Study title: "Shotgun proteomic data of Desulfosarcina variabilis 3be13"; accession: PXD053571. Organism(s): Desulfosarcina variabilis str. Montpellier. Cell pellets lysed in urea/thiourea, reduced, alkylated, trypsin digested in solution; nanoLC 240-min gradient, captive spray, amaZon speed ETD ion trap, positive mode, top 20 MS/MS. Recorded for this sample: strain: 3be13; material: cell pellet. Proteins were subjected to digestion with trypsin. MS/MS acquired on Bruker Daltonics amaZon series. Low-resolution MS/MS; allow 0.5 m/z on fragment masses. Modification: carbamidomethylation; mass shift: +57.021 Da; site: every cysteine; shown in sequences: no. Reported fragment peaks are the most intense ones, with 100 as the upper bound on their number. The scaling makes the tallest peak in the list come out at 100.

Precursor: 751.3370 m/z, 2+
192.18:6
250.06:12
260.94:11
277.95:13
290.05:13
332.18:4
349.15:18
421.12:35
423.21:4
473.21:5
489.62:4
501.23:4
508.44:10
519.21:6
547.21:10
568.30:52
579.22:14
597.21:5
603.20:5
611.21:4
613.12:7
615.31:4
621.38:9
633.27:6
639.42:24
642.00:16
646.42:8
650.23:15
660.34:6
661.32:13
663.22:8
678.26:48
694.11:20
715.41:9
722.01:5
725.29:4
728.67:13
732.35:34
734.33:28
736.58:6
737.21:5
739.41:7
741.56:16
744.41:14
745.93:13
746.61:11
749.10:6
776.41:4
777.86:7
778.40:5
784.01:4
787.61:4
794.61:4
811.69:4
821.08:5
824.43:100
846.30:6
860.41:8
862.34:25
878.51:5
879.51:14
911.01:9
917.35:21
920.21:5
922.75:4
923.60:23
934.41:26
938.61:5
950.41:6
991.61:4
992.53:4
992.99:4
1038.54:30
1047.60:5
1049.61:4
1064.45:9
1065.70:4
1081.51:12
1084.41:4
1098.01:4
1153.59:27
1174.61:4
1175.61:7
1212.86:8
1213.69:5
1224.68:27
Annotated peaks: y7 = 824.43; y4 = 568.30; b6 = 678.26; y3 = 421.12; b7-NH3 = 732.35; y9 = 1038.54; y10 = 1153.59; y11 = 1224.68; b9 = 934.41; y5 = 639.42; y8 = 923.60; b9-NH3 = 917.35; b3 = 349.15; b5 = 579.22; y2 = 290.05; b2 = 277.95; b6-NH3 = 661.32; b10 = 1081.51; a2 = 250.06; b2-NH3 = 260.94; y5-H2O = 621.38; b10-NH3 = 1064.45; b6-H2O = 660.34; b8-NH3 = 846.30; b3-NH3 = 332.18
Top candidate: NYADDVANAFMDR
Conf.: confident
Modified residues: none
Elemental formula: C63H92N18O23S
Calculated monoisotopic mass: 1500.6303 Da
Intensity explained: 56%
Residues the ladder does not order: N1-Y2, A7-N8, D12-R13